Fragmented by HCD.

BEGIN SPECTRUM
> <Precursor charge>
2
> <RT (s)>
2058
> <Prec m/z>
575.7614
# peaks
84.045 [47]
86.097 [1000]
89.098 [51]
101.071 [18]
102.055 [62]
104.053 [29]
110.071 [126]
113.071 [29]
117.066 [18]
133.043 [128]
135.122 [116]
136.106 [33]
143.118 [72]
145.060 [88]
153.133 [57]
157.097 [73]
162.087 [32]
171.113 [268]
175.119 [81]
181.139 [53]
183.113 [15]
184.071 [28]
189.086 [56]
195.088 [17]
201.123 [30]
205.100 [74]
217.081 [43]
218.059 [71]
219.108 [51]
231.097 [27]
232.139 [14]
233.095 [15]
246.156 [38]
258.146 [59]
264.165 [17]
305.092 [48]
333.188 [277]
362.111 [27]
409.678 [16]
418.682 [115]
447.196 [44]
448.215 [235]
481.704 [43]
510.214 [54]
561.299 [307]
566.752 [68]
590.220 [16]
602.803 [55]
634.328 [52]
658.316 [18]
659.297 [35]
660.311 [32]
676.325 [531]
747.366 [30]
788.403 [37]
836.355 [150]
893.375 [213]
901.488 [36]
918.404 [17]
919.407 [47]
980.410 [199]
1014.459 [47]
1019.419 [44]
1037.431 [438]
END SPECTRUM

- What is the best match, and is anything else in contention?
  IGSGC[Carbamidomethyl]N[Deamidated]LDSAR (0.99)

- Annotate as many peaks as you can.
  86.097: L/I immonium
676.325: y6
1037.431: y10
561.299: y5
333.188: y3
171.113: b2
448.215: y4
893.375: y8
980.410: y9
836.355: y7
133.043: C(cam) immonium
418.682: y7^2
145.060: internal GS
175.119: y1
143.118: a2
218.059: internal GC[Carbamidomethyl]
566.752: parent-H2O^2
258.146: b3
510.214: y10-H2O^2
305.092: internal SGC[Carbamidomethyl]
447.196: y8^2
1019.419: y10-H2O
481.704: y9-H2O^2
246.156: y2
659.297: y6-NH3
362.111: internal GSGC[Carbamidomethyl]
117.066: internal GS-CO
658.316: y6-H2O
590.220: b6
409.678: y7-H2O^2

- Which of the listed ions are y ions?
  y1, y2, y3, y4, y5, y6, y7, y8, y9 and y10.